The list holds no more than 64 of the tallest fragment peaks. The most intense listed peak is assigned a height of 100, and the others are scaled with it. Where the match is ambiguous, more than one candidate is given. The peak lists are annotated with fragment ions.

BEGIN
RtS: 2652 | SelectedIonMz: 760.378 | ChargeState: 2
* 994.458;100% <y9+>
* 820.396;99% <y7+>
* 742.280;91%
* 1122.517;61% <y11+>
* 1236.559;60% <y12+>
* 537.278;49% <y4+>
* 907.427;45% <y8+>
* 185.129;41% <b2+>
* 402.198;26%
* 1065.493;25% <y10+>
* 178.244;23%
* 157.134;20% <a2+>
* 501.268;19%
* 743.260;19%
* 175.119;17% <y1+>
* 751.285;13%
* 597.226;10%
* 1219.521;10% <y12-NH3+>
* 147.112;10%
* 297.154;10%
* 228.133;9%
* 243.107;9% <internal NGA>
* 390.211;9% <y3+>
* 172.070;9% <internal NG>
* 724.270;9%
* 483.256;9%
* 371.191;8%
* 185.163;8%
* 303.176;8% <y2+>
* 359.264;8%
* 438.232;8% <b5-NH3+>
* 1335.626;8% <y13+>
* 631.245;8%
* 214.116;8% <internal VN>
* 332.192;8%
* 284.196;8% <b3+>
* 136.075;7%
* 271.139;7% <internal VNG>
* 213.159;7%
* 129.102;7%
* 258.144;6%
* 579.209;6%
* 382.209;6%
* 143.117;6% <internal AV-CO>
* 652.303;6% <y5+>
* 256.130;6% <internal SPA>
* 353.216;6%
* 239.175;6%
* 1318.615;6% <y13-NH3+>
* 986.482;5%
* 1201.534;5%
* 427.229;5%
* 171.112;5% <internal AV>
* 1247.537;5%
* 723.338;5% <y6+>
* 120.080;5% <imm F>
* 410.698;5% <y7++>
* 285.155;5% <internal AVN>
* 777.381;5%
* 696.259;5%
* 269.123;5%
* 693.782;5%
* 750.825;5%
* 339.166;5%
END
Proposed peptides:
1. LAVNGASSPADFSQR 99%
Modified residues: none | Molecular formula: C64H102N20O23 | Monoisotopic mass: 1518.7427 Da | Share of listed intensity explained: 62% | Cleavages seen: 13 of 14 | Protein match: SLH domain-containing protein (Moth_2341, Q2RG12) | Protein positions: 294-308 | Precursor neutral mass: 1518.741 Da | Order not fixed by the main ion series: L1-A2

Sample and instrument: The specimen is from Moorella thermoacetica ATCC 39073. Experimental condition: strain: ATCC 39073. Digestion protease: trypsin. Measured on Orbitrap Fusion Lumos (HCD).